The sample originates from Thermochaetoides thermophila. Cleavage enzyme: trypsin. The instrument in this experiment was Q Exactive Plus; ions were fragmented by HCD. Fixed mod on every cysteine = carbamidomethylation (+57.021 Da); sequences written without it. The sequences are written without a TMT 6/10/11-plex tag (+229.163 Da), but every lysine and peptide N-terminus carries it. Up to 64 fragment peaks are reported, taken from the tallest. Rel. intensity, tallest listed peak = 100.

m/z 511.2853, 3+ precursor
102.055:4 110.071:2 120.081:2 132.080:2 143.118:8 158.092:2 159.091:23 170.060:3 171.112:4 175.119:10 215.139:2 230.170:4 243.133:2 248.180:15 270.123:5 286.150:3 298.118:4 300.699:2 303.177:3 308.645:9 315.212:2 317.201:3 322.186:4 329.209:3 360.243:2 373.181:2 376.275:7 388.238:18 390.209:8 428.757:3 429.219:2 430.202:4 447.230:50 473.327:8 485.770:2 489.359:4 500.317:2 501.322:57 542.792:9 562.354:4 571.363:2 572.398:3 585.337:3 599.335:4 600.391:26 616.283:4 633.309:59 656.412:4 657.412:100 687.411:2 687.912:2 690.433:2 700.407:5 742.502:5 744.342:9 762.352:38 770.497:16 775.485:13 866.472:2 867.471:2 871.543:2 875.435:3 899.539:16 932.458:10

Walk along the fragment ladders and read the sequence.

The uncharged mass of the precursor at m/z 511.2853 (3+) is 1530.834 Da.

y series read C-terminus first; origin at water plus a proton (19.018):
y1 175.119: +156.101 = R
y2 303.177: +128.058 = Q
y3 390.209: +87.032 = S
y4 447.230: +57.021 = G
y5 633.309: +186.079 = W
y6 762.352: +129.043 = E
y7 875.435: +113.083 = L/I
y8 932.458: +57.023 = G
Subtract the last y ion from the whole peptide (MH+): 599.38 = residues left unassigned

The b ladder begins at 1.007 (a proton) and is read from the N-terminus:
b1 317.201: +316.194 = S with the terminal +229.16
b2 388.238: +71.037 = A
b3 501.322: +113.084 = L/I
b4 600.391: +99.069 = V
b5 657.412: +57.021 = G
b6 770.497: +113.085 = L/I
b7 899.539: +129.042 = E

Matched to SALVGIEWGSQR, 1530.836 Da calc. The steps do not tell L from I, so the letters chosen there are not shown by the ladders.

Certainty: 99%
Fragment matches: 102.055 = E immonium, 143.118 = int GI-CO, 158.092 = y1-NH3, 159.091 = W immonium, 171.112 = int GI, 175.119 = y1, 215.139 = int IE-CO, 230.170 = tag ion, 243.133 = int IE, 286.150 = y2-NH3, 303.177 = y2, 308.645 = y5-NH3++, 317.201 = b1, 360.243 = a2, 373.181 = y3-NH3, 388.238 = b2, 390.209 = y3, 429.219 = y4-H2O, 430.202 = y4-NH3, 447.230 = y4, 473.327 = a3, 501.322 = b3, 572.398 = a4, 600.391 = b4, 616.283 = y5-NH3, 633.309 = y5, 657.412 = b5, 742.502 = a6, 744.342 = y6-H2O, 762.352 = y6, 770.497 = b6, 871.543 = a7, 875.435 = y7, 899.539 = b7, 932.458 = y8